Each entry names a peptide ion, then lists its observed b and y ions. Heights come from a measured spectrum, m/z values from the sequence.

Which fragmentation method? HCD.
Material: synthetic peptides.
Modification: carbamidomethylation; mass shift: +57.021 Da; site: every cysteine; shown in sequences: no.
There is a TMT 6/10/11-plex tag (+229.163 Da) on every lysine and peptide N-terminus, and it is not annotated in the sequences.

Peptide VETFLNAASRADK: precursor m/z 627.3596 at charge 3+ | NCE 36
329.239 [46] (b1) / 359.724 [6] (y4++) / 376.276 [100] (y1)
403.240 [6] (y5++) / 438.759 [6] (y6++) / 458.281 [37] (b2)
474.277 [15] (y7++) / 491.303 [30] (y2) / 531.299 [7] (y8++)
559.329 [31] (b3) / 562.340 [57] (y3) / 587.841 [9] (y9++)
659.869 [19] (b10++) / 661.375 [15] (y10++) / 695.388 [4] (b11++)
706.397 [61] (b4) / 711.899 [31] (y11++) / 752.901 [48] (b12++)
776.420 [46] (y12++) / 805.473 [4] (y5) / 819.481 [30] (b5)
876.510 [4] (y6) / 933.524 [15] (b6) / 947.547 [2] (y7)
1004.561 [7] (b7) / 1061.590 [4] (y8) / 1075.599 [4] (b8)
1162.631 [2] (b9) / 1174.674 [2] (y9)

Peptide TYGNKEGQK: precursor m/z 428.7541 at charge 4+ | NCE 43
331.218 [6] (b1) / 376.276 [100] (y1) / 494.281 [51] (b2)
504.334 [22] (y2) / 511.805 [12] (b5++) / 524.332 [12] (y5++)
551.303 [16] (b3) / 561.356 [54] (y3) / 609.864 [14] (y7++)
665.346 [7] (b4) / 690.398 [19] (y4)

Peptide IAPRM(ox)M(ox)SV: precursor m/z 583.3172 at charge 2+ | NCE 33
118.086 [5] (y1) / 205.118 [27] (y2) / 334.226 [33] (b4++)
343.254 [100] (b1) / 352.154 [16] (y3) / 407.744 [15] (b5++)
414.291 [91] (b2) / 481.262 [19] (b6++) / 499.189 [9] (y4)
524.778 [30] (b7++) / 667.445 [10] (b4) / 752.343 [25] (y6)
823.380 [40] (y7)